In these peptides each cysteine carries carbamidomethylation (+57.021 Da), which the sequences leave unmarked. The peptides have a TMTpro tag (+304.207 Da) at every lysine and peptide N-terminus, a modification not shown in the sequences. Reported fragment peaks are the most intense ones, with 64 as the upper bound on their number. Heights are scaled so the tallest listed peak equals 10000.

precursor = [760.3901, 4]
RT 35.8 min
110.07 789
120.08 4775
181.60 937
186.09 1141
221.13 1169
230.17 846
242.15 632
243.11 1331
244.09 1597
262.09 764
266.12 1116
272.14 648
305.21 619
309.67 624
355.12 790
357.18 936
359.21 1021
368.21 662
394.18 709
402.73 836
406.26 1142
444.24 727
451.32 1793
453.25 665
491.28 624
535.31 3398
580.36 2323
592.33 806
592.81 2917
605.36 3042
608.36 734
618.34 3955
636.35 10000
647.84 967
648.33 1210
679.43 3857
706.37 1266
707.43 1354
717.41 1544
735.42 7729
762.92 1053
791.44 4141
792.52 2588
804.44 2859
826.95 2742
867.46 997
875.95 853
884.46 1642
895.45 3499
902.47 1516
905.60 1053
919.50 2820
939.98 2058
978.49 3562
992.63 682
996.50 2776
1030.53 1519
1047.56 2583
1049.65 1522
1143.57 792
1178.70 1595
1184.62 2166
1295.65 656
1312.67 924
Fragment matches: {"451.32": "y1", "605.36": "y3", "791.44": "y4", "919.50": "y5", "1047.56": "y6", "1184.62": "y7", "592.81": "y7^2", "1312.67": "y8", "706.37": "y9^2", "762.92": "y10^2", "826.95": "y12^2", "884.46": "y13^2", "406.26": "b1", "535.31": "b2", "636.35": "b3", "735.42": "b4", "895.45": "b5", "996.50": "b6", "1143.57": "b7", "902.47": "y5-NH3", "1030.53": "y6-NH3", "1295.65": "y8-NH3", "647.84": "y8-H2O^2", "648.33": "y8-NH3^2", "875.95": "y13-NH3^2", "939.98": "y14-NH3^2", "618.34": "b3-H2O", "717.41": "b4-H2O", "978.49": "b6-H2O", "608.36": "a3", "707.43": "a4", "867.46": "a5", "242.15": "int(GAL)", "244.09": "int(QD)", "262.09": "int(CT)", "266.12": "int(QH)", "357.18": "int(DGAL)", "394.18": "int(QHQ)", "110.07": "immonium H", "120.08": "immonium F", "305.21": "intact tag"}
Putative IDs:
#1 TETVCTFQDGALVQHQQWD[Dehydrated]GK	90%
Mass error: +3.3 ppm
Share of listed intensity explained: 75%
Bonds covered: 18 of 20
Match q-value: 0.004
Protein: Fatty acid-binding protein 5 (Fabp5, Q05816)
Protein positions: 83-103
Taxon: Mus musculus

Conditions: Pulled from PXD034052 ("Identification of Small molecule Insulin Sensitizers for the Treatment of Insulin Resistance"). The biological material was derived from Mus musculus. Reduction, alkylation, SP3 cleanup, trypsin/Lys-C digestion, TMTpro-16plex labelling, pooling, basic pH reverse-phase fractionation (24 fractions, 12 analysed), stage-tip desalting, LC-MS/MS on Orbitrap Eclipse. Recorded for this sample: multiplex: pooled TMTpro-16plex channels of mixed experimental conditions. The protease here was trypsin. The peptide ions were fragmented by HCD; the mass spectrometer was Orbitrap Eclipse.